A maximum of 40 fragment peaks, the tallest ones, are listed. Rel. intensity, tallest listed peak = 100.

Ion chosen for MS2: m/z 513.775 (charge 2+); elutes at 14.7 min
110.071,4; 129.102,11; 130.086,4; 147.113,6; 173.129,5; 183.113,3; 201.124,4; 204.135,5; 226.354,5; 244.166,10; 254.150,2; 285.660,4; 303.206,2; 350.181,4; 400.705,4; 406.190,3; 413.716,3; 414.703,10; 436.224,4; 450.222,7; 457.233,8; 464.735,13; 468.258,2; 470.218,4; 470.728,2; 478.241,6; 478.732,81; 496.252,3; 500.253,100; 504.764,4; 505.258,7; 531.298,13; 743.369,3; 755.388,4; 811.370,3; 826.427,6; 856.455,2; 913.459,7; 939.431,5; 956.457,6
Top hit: LSASHPMVGK, 99%
Monoisotopic mass: 1025.5328 Da | Matched intensity: 32% | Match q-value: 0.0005 | Protein's organism: Homo sapiens | Observed mass: 1025.535 Da | Specificity: one end was not made by the enzyme
Fragment matches:
ion	m/z
y1	147.113
y2	204.135
y3	303.206
y5	531.298
y7	755.388
y8	826.427
y8²⁺	413.716
y9	913.459
y9²⁺	457.233
b2	201.124
b5	496.252
y1-H2O	129.102
y1-NH3	130.086
b2-H2O	183.113
b3-H2O	254.150
b5-H2O	478.241
a2	173.129
a3	244.166
a5	468.258
precursor-H2O²⁺	504.764
precursor-NH3²⁺	505.258
immonium H	110.071

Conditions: Material from Homo sapiens was analysed. Recorded for this sample: strain: MCF7; material: cells; extract: pan-14-3-3 immunoprecipitation. Enzyme: trypsin. Fragmentation was carried out by HCD, with Orbitrap Exploris 480 as the instrument.